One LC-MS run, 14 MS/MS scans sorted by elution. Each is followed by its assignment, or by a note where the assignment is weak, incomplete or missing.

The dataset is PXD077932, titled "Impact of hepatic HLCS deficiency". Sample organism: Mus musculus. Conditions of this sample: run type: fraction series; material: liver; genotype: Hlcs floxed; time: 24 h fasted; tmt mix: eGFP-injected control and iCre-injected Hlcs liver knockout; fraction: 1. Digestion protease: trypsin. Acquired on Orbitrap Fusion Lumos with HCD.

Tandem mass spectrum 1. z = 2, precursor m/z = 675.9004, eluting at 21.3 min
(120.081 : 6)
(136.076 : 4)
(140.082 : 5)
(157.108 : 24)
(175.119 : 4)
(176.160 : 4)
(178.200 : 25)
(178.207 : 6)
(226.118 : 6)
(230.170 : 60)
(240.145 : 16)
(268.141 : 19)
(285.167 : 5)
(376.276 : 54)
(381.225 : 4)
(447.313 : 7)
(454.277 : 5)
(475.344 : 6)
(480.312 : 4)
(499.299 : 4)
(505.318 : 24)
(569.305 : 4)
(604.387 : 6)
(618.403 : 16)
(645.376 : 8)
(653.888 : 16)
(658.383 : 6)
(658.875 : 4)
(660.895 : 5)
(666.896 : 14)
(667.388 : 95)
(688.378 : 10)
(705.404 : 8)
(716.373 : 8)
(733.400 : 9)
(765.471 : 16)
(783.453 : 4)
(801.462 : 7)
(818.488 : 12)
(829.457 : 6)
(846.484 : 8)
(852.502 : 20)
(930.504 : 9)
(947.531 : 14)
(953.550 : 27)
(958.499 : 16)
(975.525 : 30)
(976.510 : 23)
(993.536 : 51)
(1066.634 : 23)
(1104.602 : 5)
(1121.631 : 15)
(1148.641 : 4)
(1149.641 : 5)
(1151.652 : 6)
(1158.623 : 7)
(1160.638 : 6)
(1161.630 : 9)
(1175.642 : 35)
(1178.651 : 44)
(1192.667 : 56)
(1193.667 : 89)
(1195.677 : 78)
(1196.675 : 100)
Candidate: RQLTSFIEK[TMT6plex] - secure, 99%
Elemental formula: C58[13C]4H104N15[15N]O17 | Bond coverage: 7 of 8
Ion assignments:
376.276: y1
505.318: y2
618.403: y3
765.471: y4
852.502: y5
953.550: y6
1066.634: y7
285.167: b2
499.299: b4
733.400: b6
846.484: b7
975.525: b8
268.141: b2-NH3
381.225: b3-NH3
569.305: b5-NH3
716.373: b6-NH3
829.457: b7-NH3
958.499: b8-NH3
705.404: a6
818.488: a7
947.531: a8
666.896: precursor-H2O 2+
667.388: precursor-NH3 2+
120.081: Imm-F
230.170: intact tag

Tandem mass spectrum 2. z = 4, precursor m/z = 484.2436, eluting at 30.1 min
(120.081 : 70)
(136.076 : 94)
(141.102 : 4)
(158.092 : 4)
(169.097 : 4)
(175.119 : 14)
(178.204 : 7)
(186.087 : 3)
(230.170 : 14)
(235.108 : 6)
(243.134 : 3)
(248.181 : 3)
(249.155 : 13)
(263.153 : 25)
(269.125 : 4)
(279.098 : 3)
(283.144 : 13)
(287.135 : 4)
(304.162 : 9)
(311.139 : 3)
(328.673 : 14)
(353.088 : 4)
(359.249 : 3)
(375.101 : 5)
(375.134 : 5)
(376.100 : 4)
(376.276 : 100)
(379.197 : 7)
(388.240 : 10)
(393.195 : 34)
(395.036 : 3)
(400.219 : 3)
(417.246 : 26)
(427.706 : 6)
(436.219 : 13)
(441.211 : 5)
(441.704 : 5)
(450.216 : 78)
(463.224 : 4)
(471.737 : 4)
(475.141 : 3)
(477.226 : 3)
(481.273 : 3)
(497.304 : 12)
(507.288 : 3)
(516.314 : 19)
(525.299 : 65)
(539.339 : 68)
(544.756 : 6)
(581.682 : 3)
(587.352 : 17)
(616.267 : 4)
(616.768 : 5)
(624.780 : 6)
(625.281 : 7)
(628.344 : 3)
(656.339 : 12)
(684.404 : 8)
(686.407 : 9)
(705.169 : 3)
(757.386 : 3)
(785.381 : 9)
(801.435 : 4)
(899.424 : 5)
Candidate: [TMT6plex]-GTHMENAYDFYK[TMT6plex] - secure, 99%
Elemental formula: C82[13C]8H130N18[15N]2O25S | Bond coverage: 9 of 11
Ion assignments:
376.276: y1
539.339: y2
686.407: y3
801.435: y4
388.240: b2
525.299: b3
263.153: b3 2+
656.339: b4
328.673: b4 2+
785.381: b5
393.195: b5 2+
899.424: b6
450.216: b6 2+
624.780: b9 2+
359.249: y1-NH3
507.288: b3-H2O
441.211: b6-H2O 2+
441.704: b6-NH3 2+
477.226: b7-NH3 2+
616.267: b9-NH3 2+
497.304: a3
628.344: a4
757.386: a5
158.092: int(NA-CO)
186.087: int(NA)
235.108: int(AY)
279.098: int(YD)
283.144: int(FY-CO)
311.139: int(FY)
375.134: int(MEN)
120.081: Imm-F
136.076: Imm-Y
230.170: intact tag
616.768: b9-NH3 2+ isotope
625.281: b9 2+ isotope

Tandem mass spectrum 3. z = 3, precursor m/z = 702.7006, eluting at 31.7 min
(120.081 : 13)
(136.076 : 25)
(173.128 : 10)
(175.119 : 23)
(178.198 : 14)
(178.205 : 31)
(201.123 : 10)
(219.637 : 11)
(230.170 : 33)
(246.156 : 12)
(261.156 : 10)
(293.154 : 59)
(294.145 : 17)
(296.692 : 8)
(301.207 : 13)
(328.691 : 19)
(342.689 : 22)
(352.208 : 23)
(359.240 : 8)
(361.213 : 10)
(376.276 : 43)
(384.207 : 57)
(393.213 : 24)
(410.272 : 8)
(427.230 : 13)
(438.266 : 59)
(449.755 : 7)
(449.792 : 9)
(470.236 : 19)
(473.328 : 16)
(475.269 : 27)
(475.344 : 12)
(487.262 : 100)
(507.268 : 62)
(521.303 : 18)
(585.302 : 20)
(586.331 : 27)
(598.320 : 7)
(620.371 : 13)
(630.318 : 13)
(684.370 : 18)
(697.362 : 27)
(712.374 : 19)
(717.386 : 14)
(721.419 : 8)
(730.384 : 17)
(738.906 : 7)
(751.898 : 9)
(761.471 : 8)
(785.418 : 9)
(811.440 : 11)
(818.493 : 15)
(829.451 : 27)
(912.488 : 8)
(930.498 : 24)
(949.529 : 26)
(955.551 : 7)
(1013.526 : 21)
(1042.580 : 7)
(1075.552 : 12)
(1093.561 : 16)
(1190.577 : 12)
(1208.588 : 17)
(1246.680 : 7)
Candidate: unidentified

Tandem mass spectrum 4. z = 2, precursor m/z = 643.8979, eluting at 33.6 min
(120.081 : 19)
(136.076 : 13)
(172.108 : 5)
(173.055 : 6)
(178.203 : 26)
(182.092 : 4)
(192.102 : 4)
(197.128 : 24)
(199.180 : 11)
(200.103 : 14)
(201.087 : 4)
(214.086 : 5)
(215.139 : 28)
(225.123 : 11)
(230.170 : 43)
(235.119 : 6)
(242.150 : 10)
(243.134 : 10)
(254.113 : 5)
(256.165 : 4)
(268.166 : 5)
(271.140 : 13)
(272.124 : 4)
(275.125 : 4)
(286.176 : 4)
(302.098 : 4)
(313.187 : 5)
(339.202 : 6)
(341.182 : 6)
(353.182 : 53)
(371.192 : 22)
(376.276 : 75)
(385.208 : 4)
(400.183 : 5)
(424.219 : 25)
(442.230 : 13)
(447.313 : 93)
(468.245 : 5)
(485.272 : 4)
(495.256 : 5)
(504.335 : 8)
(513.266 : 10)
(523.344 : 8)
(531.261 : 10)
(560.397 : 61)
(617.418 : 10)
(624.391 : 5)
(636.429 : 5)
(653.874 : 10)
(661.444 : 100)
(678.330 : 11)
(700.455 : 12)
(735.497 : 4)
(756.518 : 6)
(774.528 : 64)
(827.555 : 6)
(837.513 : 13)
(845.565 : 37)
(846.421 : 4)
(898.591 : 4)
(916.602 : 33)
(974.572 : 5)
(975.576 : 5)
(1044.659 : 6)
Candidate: EIQAALTLAK[TMT6plex] - secure, 99%
Elemental formula: C55[13C]4H104N13[15N]O17 | Bond coverage: 8 of 9
Ion assignments:
376.276: y1
447.313: y2
560.397: y3
661.444: y4
774.528: y5
845.565: y6
916.602: y7
1044.659: y8
243.134: b2
371.192: b3
442.230: b4
513.266: b5
756.518: y5-H2O
827.555: y6-H2O
898.591: y7-H2O
225.123: b2-H2O
353.182: b3-H2O
424.219: b4-H2O
495.256: b5-H2O
215.139: a2
485.272: a5
172.108: int(QA-CO)
200.103: int(QA)
242.150: int(IQ)
256.165: int(AAL)
268.166: int(ALT-H2O)
271.140: int(QAA)
286.176: int(ALT)
313.187: int(IQA)
230.170: intact tag

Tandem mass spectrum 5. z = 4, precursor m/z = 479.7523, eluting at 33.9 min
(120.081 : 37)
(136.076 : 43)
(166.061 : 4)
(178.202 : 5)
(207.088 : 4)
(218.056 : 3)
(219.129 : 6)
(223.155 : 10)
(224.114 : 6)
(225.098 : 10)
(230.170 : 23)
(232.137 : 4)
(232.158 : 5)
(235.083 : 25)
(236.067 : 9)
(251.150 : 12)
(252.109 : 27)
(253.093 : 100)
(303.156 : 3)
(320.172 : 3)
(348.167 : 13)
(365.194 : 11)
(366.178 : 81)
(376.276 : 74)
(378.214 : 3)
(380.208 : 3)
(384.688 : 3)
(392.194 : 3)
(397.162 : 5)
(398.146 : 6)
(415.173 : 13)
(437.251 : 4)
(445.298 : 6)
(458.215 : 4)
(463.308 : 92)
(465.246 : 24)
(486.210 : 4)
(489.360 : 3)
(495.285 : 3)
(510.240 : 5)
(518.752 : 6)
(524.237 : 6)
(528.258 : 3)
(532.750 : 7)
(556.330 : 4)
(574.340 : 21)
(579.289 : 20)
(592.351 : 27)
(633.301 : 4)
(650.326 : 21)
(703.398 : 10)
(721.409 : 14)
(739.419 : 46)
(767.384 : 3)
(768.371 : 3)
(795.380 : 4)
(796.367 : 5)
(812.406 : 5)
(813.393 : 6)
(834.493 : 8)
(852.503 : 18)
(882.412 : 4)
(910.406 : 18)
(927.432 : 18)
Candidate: DHLVNAYNHLFESK[TMT6plex] - secure, 99%
Elemental formula: C84[13C]4H131N22[15N]O25 | Bond coverage: 12 of 13
Ion assignments:
376.276: y1
463.308: y2
232.158: y2 2+
592.351: y3
739.419: y4
852.503: y5
495.285: y6 2+
253.093: b2
366.178: b3
465.246: b4
579.289: b5
650.326: b6
813.393: b7
927.432: b8
532.750: b9 2+
445.298: y2-H2O
223.155: y2-H2O 2+
574.340: y3-H2O
721.409: y4-H2O
834.493: y5-H2O
235.083: b2-H2O
348.167: b3-H2O
633.301: b6-NH3
795.380: b7-H2O
796.367: b7-NH3
910.406: b8-NH3
524.237: b9-NH3 2+
225.098: a2
437.251: a4
224.114: int(NH-CO)
251.150: int(HL)
252.109: int(NH)
365.194: int(NHL)
415.173: int(YNH)
486.210: int(AYNH)
528.258: int(YNHL)
120.081: Imm-F
136.076: Imm-Y
230.170: intact tag

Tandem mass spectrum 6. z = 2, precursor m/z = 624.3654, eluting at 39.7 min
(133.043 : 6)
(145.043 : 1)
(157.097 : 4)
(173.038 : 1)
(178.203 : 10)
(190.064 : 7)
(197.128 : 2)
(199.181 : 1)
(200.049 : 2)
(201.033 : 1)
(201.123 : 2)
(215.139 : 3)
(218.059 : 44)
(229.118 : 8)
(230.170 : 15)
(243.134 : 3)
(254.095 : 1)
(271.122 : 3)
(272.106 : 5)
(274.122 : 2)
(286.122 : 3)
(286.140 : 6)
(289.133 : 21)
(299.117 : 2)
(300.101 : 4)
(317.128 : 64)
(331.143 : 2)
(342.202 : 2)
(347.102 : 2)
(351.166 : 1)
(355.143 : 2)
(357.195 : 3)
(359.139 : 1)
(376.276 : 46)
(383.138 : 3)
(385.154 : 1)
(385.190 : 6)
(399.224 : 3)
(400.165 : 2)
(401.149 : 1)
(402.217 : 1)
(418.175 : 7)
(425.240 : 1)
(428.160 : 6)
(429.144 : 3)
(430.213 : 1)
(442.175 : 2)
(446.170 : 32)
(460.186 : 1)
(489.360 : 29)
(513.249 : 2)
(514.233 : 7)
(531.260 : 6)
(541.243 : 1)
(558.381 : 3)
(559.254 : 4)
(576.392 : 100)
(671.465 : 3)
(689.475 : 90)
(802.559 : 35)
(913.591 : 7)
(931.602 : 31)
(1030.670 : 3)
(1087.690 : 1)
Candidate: C[Carbamidomethyl]GVEIISLK[TMT6plex] - secure, 99%
Elemental formula: C52[13C]4H99N12[15N]O16S | Bond coverage: 8 of 8
Ion assignments:
376.276: y1
489.360: y2
576.392: y3
689.475: y4
802.559: y5
931.602: y6
1030.670: y7
1087.690: y8
218.059: b2
317.128: b3
446.170: b4
559.254: b5
558.381: y3-H2O
671.465: y4-H2O
913.591: y6-H2O
200.049: b2-H2O
299.117: b3-H2O
428.160: b4-H2O
541.243: b5-H2O
133.043: a1
190.064: a2
289.133: a3
418.175: a4
531.260: a5
157.097: int(GV)
201.123: int(IS)
215.139: int(EI-CO)
229.118: int(VE)
243.134: int(EI)
286.140: int(GVE)
342.202: int(VEI)
399.224: int(GVEI)
230.170: intact tag

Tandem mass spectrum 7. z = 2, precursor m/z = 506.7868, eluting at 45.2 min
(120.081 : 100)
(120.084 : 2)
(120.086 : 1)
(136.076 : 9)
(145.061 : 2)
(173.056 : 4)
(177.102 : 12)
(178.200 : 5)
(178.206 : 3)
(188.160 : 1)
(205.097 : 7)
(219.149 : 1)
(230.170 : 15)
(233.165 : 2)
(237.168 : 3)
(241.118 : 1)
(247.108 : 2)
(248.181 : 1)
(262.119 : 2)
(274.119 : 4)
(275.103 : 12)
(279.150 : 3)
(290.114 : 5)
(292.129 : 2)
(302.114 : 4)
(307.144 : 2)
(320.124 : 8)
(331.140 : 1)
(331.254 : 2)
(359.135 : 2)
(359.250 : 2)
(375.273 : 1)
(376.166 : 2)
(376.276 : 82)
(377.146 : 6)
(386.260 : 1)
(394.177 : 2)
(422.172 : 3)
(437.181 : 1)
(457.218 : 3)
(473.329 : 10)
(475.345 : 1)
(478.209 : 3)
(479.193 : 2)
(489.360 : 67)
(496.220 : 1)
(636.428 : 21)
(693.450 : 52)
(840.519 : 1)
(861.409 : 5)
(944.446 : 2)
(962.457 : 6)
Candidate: DGFGFIK[TMT6plex] - secure, 98%
Elemental formula: C46[13C]4H74N9[15N]O12 | Bond coverage: 5 of 6
Ion assignments:
376.276: y1
489.360: y2
636.428: y3
693.450: y4
840.519: y5
173.056: b2
320.124: b3
377.146: b4
359.250: y1-NH3
302.114: b3-H2O
359.135: b4-H2O
145.061: a2
292.129: a3
177.102: int(GF-CO)
205.097: int(GF)
262.119: int(GFG)
120.081: Imm-F
230.170: intact tag

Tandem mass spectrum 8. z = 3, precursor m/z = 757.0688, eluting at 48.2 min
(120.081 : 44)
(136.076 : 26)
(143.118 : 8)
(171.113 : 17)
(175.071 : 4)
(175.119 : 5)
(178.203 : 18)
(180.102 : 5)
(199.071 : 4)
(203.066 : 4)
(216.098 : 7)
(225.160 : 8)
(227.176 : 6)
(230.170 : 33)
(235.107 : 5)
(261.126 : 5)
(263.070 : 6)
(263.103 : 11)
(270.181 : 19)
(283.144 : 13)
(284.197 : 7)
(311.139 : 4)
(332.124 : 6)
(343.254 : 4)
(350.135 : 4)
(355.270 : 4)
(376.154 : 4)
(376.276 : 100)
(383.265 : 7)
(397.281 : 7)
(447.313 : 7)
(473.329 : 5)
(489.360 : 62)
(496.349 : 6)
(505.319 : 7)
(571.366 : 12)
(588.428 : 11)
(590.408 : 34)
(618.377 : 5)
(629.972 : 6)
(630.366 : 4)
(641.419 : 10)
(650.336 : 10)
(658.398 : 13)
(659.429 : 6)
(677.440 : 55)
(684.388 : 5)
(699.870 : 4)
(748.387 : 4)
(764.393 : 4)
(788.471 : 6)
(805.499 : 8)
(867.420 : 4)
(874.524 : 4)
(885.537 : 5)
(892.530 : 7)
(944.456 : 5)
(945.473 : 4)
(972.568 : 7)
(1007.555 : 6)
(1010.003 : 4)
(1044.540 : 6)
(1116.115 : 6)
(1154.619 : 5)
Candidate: VAVLLM[Oxidation]DTQGAFDSQSTIK[TMT6plex] - secure, 99%
Elemental formula: C96[13C]4H166N23[15N]O33S | Bond coverage: 13 of 18
Ion assignments:
376.276: y1
489.360: y2
590.408: y3
677.440: y4
805.499: y5
892.530: y6
1007.555: y7
1154.619: y8
171.113: b2
270.181: b3
383.265: b4
496.349: b5
1044.540: b10
659.429: y4-H2O
788.471: y5-NH3
874.524: y6-H2O
143.118: a2
355.270: a4
175.071: int(DS-CO)
203.066: int(DS)
216.098: int(SQ)
227.176: int(LL)
235.107: int(FD-CO)
261.126: int(LM[Oxidation])
263.070: int(M[Oxidation]D)
263.103: int(FD)
284.197: int(AVL)
332.124: int(FDS-H2O)
350.135: int(FDS)
376.154: int(LM[Oxidation]D)
397.281: int(AVLL)
120.081: Imm-F
230.170: intact tag

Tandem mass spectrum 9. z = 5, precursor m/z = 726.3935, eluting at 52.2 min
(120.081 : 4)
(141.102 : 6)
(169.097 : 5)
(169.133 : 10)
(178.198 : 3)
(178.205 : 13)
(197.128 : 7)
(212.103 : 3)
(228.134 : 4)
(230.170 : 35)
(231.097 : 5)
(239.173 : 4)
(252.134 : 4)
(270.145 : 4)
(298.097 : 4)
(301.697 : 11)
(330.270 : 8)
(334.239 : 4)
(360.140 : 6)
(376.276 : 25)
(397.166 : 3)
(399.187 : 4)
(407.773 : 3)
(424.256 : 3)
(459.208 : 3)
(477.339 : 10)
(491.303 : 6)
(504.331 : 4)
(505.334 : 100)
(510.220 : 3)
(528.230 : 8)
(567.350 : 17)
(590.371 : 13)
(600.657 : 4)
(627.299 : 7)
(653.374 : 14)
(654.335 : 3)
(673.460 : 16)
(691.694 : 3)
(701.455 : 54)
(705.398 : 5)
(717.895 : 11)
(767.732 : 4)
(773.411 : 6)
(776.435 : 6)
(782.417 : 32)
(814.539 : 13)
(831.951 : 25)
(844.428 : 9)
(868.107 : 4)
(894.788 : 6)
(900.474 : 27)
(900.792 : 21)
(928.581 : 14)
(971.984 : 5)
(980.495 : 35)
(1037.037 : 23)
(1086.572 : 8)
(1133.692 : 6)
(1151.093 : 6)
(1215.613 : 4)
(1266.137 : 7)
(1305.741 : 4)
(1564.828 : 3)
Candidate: [TMT6plex]-TSLSSPPWQ[Deamidated]EVVLPDPVEETRHHAEVVK[TMT6plex] via the M+2 peak - uncertain, 40%; alternatively [TMT6plex]-TSLSSPPWQEVVLPDPVEETRHHAEVVK[TMT6plex] via the M+3 peak - outside chance, 15%; alternatively something unlisted - uncertain, 45%
Ion assignments for the first candidate:
376.276: y1
1305.741: y9
653.374: y9 2+
717.895: y10 2+
782.417: y11 2+
831.951: y12 2+
705.398: b5
773.411: y11-H2O 2+

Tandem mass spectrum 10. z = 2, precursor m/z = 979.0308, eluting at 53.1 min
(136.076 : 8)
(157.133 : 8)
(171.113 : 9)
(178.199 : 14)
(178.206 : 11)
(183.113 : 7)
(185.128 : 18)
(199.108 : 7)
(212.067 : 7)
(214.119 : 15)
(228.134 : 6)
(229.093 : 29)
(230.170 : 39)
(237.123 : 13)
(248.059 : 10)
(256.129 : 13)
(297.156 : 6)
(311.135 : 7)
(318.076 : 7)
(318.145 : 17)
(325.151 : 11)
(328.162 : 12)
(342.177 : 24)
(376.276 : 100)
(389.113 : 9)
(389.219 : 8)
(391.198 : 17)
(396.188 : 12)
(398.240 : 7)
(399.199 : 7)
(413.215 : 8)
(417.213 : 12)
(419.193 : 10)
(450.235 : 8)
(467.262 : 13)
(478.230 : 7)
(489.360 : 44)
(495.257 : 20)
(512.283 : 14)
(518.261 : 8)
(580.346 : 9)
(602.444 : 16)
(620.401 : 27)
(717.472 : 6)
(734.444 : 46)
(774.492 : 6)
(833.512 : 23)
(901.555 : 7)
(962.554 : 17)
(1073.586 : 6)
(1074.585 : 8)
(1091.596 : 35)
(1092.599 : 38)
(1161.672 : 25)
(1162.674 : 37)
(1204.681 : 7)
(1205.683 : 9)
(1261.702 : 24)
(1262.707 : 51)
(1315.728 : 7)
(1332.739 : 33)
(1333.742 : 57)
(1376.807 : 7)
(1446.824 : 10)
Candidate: TPGYVITPYTM[Oxidation]DLLK[TMT6plex] - secure, 98%
Elemental formula: C88[13C]4H146N17[15N]O26S | Bond coverage: 8 of 14
Ion assignments:
376.276: y1
489.360: y2
602.444: y3
717.472: y4
199.108: b2
256.129: b3
419.193: b4
518.261: b5
901.555: y6-CH4SO
1161.672: y8-CH4SO
171.113: a2
228.134: a3
391.198: a4
318.145: int(PGY)
417.213: int(PGYV)
136.076: Imm-Y
230.170: intact tag

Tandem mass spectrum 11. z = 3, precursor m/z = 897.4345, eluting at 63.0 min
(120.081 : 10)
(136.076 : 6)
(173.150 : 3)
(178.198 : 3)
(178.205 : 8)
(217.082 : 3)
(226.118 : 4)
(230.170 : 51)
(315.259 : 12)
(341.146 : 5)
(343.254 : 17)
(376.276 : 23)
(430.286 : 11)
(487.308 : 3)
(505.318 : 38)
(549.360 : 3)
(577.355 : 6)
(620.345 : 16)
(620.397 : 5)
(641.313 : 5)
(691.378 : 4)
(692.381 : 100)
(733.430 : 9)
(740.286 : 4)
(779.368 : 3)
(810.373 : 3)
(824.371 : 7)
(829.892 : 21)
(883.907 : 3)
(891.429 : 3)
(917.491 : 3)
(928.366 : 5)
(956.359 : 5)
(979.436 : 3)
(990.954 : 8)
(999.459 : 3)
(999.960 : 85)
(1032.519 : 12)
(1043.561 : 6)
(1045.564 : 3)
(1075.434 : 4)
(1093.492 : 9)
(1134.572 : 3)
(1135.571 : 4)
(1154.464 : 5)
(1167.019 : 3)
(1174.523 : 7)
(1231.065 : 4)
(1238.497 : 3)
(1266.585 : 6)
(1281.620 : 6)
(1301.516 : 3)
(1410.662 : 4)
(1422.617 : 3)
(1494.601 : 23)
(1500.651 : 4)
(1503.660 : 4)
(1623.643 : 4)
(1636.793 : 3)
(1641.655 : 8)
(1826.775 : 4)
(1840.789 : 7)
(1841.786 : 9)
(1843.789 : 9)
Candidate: no confident match

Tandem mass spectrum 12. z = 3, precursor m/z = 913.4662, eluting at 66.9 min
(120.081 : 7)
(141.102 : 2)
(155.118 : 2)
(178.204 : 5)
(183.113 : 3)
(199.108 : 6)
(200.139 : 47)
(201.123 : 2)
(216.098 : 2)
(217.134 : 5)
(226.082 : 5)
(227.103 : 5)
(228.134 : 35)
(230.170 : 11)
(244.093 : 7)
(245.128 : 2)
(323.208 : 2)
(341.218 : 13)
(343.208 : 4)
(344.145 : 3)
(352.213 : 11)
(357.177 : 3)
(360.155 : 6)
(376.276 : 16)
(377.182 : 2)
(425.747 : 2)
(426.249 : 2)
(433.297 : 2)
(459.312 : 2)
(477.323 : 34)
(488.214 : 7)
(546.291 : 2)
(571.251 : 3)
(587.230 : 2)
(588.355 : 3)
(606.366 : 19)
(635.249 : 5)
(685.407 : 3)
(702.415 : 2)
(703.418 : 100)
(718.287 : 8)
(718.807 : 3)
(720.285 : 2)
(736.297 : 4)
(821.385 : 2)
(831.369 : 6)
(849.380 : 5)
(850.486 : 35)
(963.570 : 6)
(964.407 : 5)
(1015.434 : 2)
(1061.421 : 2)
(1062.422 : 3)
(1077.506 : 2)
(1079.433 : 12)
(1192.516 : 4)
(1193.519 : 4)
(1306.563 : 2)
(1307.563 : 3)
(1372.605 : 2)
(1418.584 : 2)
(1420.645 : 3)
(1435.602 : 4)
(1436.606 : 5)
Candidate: NIIPFDQM[Oxidation]TIDDLNEIFPETK[TMT6plex] - probable, 90%
Elemental formula: C120[13C]4H193N26[15N]O40S | Bond coverage: 8 of 20
Ion assignments:
376.276: y1
477.323: y2
606.366: y3
703.418: y4
352.213: y4 2+
850.486: y5
425.747: y5 2+
963.570: y6
228.134: b2
341.218: b3
459.312: y2-H2O
588.355: y3-H2O
685.407: y4-H2O
343.208: y4-H2O 2+
323.208: b3-H2O
200.139: a2
199.108: int(PE-CO)
216.098: int(DQ-CO)
217.134: int(PF-CO)
227.103: int(PE)
244.093: int(DQ)
245.128: int(PF)
344.145: int(IDD)
357.177: int(LNE)
360.155: int(PFD)
488.214: int(PFDQ)
635.249: int(PFDQM[Oxidation])
736.297: int(PFDQM[Oxidation]T)
120.081: Imm-F
230.170: intact tag

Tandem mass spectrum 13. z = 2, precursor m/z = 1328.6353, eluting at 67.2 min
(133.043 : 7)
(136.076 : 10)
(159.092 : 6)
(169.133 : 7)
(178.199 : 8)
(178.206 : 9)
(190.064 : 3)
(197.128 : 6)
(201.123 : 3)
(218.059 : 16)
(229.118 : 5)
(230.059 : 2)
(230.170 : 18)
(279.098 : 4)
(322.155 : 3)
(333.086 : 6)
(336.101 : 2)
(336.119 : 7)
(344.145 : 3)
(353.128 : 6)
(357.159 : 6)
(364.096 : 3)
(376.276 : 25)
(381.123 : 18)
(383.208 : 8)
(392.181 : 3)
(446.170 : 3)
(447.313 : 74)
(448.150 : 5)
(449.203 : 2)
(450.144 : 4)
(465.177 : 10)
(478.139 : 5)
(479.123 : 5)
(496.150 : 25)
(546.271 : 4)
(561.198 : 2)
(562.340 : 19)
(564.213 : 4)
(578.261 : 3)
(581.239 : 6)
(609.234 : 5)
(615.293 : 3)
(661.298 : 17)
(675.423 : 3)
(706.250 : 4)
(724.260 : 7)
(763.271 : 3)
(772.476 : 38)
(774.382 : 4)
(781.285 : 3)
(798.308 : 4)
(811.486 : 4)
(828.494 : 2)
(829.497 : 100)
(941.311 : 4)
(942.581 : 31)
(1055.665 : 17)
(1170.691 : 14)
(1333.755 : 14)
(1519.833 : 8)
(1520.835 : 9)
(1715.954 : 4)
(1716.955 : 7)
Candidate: C[Carbamidomethyl]GYDLDGC[Carbamidomethyl]PVWYDIIGPLDAK[TMT6plex] - secure, 99%
Elemental formula: C117[13C]4H179N26[15N]O36S2 | Bond coverage: 18 of 20
Ion assignments:
376.276: y1
447.313: y2
562.340: y3
675.423: y4
772.476: y5
829.497: y6
942.581: y7
1055.665: y8
1170.691: y9
1333.755: y10
1519.833: y11
1715.954: y13
218.059: b2
381.123: b3
496.150: b4
609.234: b5
724.260: b6
781.285: b7
941.311: b8
811.486: y6-H2O
478.139: b4-H2O
706.250: b6-H2O
763.271: b7-H2O
133.043: a1
190.064: a2
353.128: a3
581.239: a5
169.133: int(PV-CO)
197.128: int(PV)
201.123: int(DL-CO)
229.118: int(DL)
279.098: int(YD)
333.086: int(DGC[Carbamidomethyl])
336.119: int(GYD)
344.145: int(DLD)
357.159: int(C[Carbamidomethyl]PV)
383.208: int(PVW)
392.181: int(YDL)
446.170: int(LDGC[Carbamidomethyl])
449.203: int(GYDL)
465.177: int(WYD)
546.271: int(PVWY)
578.261: int(WYDI)
661.298: int(PVWYD)
774.382: int(PVWYDI)
136.076: Imm-Y
159.092: Imm-W
230.170: intact tag
1520.835: y11 isotope
1716.955: y13 isotope

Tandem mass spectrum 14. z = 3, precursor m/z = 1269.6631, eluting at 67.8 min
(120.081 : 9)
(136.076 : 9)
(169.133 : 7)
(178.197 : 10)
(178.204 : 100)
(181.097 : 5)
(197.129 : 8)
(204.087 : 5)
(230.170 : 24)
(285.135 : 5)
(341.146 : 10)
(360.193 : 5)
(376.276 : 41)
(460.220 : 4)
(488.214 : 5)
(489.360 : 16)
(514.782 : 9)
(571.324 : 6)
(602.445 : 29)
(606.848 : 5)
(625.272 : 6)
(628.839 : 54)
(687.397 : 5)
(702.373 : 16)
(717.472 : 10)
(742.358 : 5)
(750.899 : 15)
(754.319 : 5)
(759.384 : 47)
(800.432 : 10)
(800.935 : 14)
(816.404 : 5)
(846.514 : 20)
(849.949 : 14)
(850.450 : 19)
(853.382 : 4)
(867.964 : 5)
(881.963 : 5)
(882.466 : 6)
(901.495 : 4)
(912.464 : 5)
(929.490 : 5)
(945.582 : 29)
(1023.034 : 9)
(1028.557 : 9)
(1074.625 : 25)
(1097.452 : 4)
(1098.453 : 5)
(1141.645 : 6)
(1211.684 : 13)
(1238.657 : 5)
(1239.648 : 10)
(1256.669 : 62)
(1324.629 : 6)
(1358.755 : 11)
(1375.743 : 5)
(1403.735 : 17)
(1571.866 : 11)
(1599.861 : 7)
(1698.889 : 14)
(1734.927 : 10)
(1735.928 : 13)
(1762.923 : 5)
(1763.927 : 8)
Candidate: [TMT6plex]-REEDGIVLDFPVYPTFPQDFHEVEDLIK[TMT6plex] via the M+1 peak - secure, 99%
Elemental formula: C171[13C]8H267N37[15N]2O52 | Bond coverage: 20 of 27
Ion assignments:
376.276: y1
489.360: y2
602.445: y3
717.472: y4
846.514: y5
945.582: y6
1074.625: y7
1211.684: y8
1358.755: y9
1698.889: y12
849.949: y12 2+
759.384: b4
816.404: b5
929.490: b6
1028.557: b7
514.782: b7 2+
1141.645: b8
571.324: b8 2+
1256.669: b9
628.839: b9 2+
1403.735: b10
702.373: b10 2+
750.899: b11 2+
1599.861: b12
800.432: b12 2+
1762.923: b13
881.963: b13 2+
742.358: b4-NH3
912.464: b6-NH3
1238.657: b9-H2O
1239.648: b9-NH3
901.495: a6
1375.743: a10
1571.866: a12
1734.927: a13
169.133: int(PV-CO)
197.129: int(PV)
285.135: int(FH)
341.146: int(PQD)
360.193: int(PVY)
488.214: int(FPQD)
625.272: int(PQDFH)
754.319: int(PQDFHE)
120.081: Imm-F
136.076: Imm-Y
230.170: intact tag
800.935: b12 2+ isotope
850.450: y12 2+ isotope
882.466: b13 2+ isotope
1735.928: a13 isotope
1763.927: b13 isotope